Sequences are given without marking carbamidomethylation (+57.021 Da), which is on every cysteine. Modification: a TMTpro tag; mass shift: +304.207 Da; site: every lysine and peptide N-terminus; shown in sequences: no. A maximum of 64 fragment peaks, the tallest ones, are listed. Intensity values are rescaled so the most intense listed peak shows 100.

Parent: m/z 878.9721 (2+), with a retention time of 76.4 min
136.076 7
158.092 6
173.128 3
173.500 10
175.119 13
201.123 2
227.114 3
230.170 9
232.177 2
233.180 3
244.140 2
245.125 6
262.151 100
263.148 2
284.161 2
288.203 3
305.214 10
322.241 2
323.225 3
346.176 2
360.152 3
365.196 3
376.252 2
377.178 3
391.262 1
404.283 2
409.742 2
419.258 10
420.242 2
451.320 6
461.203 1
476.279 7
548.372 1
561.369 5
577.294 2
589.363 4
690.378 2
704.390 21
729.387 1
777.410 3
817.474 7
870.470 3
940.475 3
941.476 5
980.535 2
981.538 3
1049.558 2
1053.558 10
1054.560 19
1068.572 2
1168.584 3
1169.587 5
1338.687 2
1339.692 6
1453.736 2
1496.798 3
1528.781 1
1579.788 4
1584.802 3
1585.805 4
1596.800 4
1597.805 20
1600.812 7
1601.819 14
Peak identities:
262.151 → y2
704.390 → b4
175.119 → y1
1053.558 → y9
305.214 → tag ion
419.258 → b1
476.279 → b2
817.474 → b5
136.076 → imm(Y)
245.125 → y2-NH3
158.092 → y1-NH3
561.369 → a3
589.363 → b3
360.152 → y3-NH3
940.475 → y8
777.410 → y7
173.128 → int(SL-CO)
377.178 → y3
1168.584 → y10
981.538 → b6+i
1049.558 → b7-H2O
244.140 → y2-H2O
980.535 → b6
201.123 → int(SL)
577.294 → y5
690.378 → y6
1338.687 → y12
391.262 → a1
Candidate: NGIDIYSLTVDSR [0.99]
Mods: only the fixed ones
Elemental formula: C70[13C]7H126N18[15N]2O26
Mass error: -1.8 ppm
Matched intensity: 60%
Cleavages seen: 11 of 12
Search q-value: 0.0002
Protein: Inter alpha-trypsin inhibitor, heavy chain 4 (Itih4, F7EYF5)
Protein's organism: Rattus norvegicus

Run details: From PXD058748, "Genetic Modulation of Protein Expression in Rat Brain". Source species: Rattus norvegicus. Recorded for this sample: material: whole brain. The proteins were cleaved with trypsin. Instrument: Orbitrap Fusion (fragmentation by HCD).